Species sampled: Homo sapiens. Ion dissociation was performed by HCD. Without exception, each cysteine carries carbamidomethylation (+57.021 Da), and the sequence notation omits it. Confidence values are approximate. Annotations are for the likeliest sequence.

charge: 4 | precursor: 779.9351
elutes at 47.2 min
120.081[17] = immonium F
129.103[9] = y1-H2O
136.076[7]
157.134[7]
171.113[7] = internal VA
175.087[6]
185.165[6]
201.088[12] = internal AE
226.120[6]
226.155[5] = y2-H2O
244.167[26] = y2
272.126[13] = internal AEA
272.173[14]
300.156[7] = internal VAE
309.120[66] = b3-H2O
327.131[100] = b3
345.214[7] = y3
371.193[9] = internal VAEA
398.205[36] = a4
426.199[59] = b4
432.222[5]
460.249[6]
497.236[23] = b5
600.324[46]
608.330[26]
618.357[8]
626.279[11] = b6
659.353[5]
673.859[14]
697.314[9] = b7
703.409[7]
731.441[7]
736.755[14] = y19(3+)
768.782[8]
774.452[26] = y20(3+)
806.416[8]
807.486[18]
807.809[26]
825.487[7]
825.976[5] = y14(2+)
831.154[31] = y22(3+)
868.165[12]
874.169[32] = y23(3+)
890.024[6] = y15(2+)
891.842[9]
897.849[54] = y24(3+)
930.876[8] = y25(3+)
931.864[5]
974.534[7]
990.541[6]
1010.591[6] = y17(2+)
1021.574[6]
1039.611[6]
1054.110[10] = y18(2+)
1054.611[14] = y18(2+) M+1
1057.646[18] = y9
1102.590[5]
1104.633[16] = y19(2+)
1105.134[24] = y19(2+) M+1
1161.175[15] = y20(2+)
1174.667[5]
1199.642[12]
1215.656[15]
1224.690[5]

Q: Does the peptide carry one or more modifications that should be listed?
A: Yes, namely cyclisation to pyroglutamate on the N-terminus.

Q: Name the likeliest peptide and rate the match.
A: (-17.03)-QSQVAEAVLTSQLKAHQEKPNFIIKTPK, probability 99%

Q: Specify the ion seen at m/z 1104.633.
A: For m/z 1104.633, the assignment is y19(2+): the last 19 residues (TSQLKAHQEKPNFIIKTPK), charge 2+.

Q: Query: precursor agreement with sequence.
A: +2.7 ppm, based on a calculated m/z of 779.9330.

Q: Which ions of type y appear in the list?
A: y2, y3, y9, y14, y15, y17, y18, y19, y20, y22, y23, y24 and y25.